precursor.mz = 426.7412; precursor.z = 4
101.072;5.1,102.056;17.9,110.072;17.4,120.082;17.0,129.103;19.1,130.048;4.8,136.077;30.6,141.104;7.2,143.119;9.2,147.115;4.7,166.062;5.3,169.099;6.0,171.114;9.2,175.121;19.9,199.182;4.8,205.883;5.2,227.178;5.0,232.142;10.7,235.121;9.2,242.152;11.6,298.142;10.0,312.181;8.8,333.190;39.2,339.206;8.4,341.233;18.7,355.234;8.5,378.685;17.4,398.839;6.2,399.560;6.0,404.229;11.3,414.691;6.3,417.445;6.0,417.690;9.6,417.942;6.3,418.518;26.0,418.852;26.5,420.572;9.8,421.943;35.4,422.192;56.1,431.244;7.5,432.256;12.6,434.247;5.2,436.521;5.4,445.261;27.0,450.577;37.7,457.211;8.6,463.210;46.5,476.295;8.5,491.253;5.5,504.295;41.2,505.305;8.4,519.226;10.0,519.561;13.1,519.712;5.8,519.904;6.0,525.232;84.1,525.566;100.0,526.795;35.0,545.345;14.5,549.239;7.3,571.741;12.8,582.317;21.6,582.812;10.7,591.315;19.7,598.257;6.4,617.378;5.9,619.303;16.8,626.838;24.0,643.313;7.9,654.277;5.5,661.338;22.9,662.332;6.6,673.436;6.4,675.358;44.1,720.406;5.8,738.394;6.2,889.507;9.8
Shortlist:
- AGILPAEYSEKLKER, 99%
Calculated monoisotopic mass: 1702.9254 Da
Error: +6.0 ppm
Species: Acididesulfobacillus acetoxydans
Neutral mass: 1702.936 Da
Fragment matches: a2 at 101.072, immonium E at 102.056, immonium Y at 136.077, y1 at 175.121, b3 at 242.152, int(PAE) at 298.142, b4 at 355.234, y3 at 432.256, y7(2+) at 445.261, y11(3+) at 450.577, b6-H2O at 505.305, y8(2+) at 526.795, y4 at 545.345, y9-H2O(2+) at 582.317, y9-NH3(2+) at 582.812, y9(2+) at 591.315, y10(2+) at 626.838, y5 at 673.436, y11(2+) at 675.358, y7 at 889.507

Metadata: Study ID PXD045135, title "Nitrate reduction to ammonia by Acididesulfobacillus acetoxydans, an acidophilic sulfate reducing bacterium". Source organism: Acididesulfobacillus acetoxydans. Recorded for this sample: strain: DSM 29876; material: cells; medium: anoxic basal medium with glycerol and yeast extract; time: mid-exponential phase; treatment: sulfate as electron acceptor (20 mM sulfate). Protein digestion was performed with trypsin. Instrument: Orbitrap Exploris 480 (fragmentation by HCD).